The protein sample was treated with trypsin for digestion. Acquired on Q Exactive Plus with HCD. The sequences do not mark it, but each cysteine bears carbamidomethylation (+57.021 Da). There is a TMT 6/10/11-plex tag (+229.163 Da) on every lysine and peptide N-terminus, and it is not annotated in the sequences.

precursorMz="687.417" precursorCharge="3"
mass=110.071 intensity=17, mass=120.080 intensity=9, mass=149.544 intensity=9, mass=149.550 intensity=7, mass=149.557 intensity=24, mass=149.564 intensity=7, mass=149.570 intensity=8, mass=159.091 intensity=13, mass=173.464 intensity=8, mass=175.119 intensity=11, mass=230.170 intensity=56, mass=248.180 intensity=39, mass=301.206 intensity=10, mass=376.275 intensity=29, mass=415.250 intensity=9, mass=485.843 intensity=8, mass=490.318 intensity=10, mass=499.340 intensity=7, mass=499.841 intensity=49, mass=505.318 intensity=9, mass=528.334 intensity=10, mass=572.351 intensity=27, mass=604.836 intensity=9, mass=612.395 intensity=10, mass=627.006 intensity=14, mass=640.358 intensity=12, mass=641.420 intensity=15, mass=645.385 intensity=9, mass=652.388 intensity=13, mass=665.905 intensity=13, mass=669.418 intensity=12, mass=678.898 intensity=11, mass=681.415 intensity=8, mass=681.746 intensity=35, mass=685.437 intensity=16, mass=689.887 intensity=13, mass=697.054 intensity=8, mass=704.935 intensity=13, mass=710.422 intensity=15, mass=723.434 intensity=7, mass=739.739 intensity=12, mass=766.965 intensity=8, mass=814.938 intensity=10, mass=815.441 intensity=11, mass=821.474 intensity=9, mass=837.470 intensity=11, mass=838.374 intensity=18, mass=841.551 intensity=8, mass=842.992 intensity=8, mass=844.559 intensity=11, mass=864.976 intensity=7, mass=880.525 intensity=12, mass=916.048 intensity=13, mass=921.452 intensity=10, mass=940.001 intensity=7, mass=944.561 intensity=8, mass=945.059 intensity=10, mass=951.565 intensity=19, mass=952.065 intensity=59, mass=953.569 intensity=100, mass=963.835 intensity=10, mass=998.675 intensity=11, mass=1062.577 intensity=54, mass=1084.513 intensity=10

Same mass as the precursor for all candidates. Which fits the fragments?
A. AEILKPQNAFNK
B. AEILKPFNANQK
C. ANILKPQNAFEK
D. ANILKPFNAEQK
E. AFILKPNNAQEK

C, ANILKPQNAFEK. The b and y ion matches total 5 for A, 4 for B, 18 for C, 12 for D and 5 for E.

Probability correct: 99%
Ion assignments: 120.080: imm F, 230.170: tag ion, 301.206: b1, 376.275: y1, 415.250: b2, 499.841: b5++, 505.318: y2, 528.334: b3, 612.395: b7++, 641.420: b4, 652.388: y3, 669.418: b8++, 681.415: parent-H2O+++, 681.746: parent-NH3+++, 704.935: b9++, 710.422: y8++, 766.965: y9++, 837.470: y5, 842.992: b11++, 880.525: y11++, 998.675: b5, 1062.577: y7